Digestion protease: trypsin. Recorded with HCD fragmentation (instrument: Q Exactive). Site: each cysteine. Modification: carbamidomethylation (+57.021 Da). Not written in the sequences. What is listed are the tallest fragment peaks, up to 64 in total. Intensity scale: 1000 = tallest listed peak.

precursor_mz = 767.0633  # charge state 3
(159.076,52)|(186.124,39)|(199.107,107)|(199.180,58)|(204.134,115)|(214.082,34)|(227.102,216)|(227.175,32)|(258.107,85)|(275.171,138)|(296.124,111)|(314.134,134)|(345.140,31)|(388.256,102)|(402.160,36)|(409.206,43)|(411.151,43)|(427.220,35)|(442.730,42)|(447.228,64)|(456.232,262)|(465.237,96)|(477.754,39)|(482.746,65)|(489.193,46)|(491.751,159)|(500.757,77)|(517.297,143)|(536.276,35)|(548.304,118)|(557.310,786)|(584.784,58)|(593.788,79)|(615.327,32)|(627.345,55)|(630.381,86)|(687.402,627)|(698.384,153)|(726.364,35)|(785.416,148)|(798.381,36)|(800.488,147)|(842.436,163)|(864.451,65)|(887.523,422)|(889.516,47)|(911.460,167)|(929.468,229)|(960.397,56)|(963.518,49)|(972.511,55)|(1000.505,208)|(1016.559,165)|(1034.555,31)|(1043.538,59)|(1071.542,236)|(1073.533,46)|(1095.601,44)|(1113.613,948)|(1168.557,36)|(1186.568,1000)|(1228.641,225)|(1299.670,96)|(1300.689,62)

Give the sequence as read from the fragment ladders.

The neutral mass of the precursor (m/z 767.0633, 3+) is 2298.168 Da.

y ions, from the C-terminus, starting at water plus a proton (19.018):
y2 204.134: +185.116 = a gap that may be G + K (this step gives no order)
y3 275.171: +71.037 = A
y4 388.256: +113.085 = L/I
y5 517.297: +129.041 = E
y6 630.381: +113.084 = L/I
y7 687.402: +57.021 = G
y8 800.488: +113.086 = L/I
y9 887.523: +87.035 = S
y10 1016.559: +129.036 = E
y11 1113.613: +97.054 = P
y12 1228.641: +115.028 = D
y13 1299.670: +71.029 = A
Beyond the last y ion, up to the whole peptide (MH+): 999.51 = a gap (residues unknown)

b ladder, starting at 1.007 for a proton, read from the N-terminus:
b2 227.175: +226.168 = possibly L/I + L/I
b 627.345: +400.170 = a gap (residues unknown)
b 698.384: +71.039 = A
b 785.416: +87.032 = S
b 842.436: +57.020 = G
b 929.468: +87.032 = S
b 1000.505: +71.037 = A
b 1071.542: +71.037 = A
b 1186.568: +115.026 = D

So far the sequence reads {226.168}{400.170}ASGSAADPESLGLELA{185.116}, with masses in place of the unread parts. L = Leu or Ile.

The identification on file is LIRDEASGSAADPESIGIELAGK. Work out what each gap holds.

226.168: LI, 226.168 by calculation
400.170: RDE, 400.171 by calculation
185.116: GK, 185.116 by calculation
The peptide's calculated mass is 2298.170 Da.

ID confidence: 0.99
Peak labels:
m/z 159.076: internal-AS
m/z 186.124: y2-H2O+
m/z 199.107: internal-PE-CO
m/z 199.180: a2+
m/z 204.134: y2+
m/z 227.102: internal-PE
m/z 227.175: b2+
m/z 258.107: internal-AAD
m/z 275.171: y3+
m/z 296.124: internal-PES-H2O
m/z 314.134: internal-PES
m/z 345.140: internal-EASG
m/z 388.256: y4+
m/z 427.220: internal-PESI
m/z 456.232: b9-H2O++
m/z 465.237: b9++
m/z 491.751: b10-H2O++
m/z 500.757: b10++
m/z 517.297: y5+
m/z 536.276: b11++
m/z 548.304: y11-H2O++
m/z 557.310: y11++
m/z 584.784: b12-H2O++
m/z 593.788: b12++
m/z 627.345: b5+
m/z 630.381: y6+
m/z 687.402: y7+
m/z 698.384: b6+
m/z 785.416: b7+
m/z 798.381: b16-NH3++
m/z 800.488: y8+
m/z 842.436: b8+
m/z 887.523: y9+
m/z 911.460: b9-H2O+
m/z 929.468: b9+
m/z 972.511: a10+
m/z 1000.505: b10+
m/z 1016.559: y10+
m/z 1071.542: b11+
m/z 1095.601: y11-H2O+
m/z 1113.613: y11+
m/z 1168.557: b12-H2O+
m/z 1186.568: b12+
m/z 1228.641: y12+
m/z 1299.670: y13+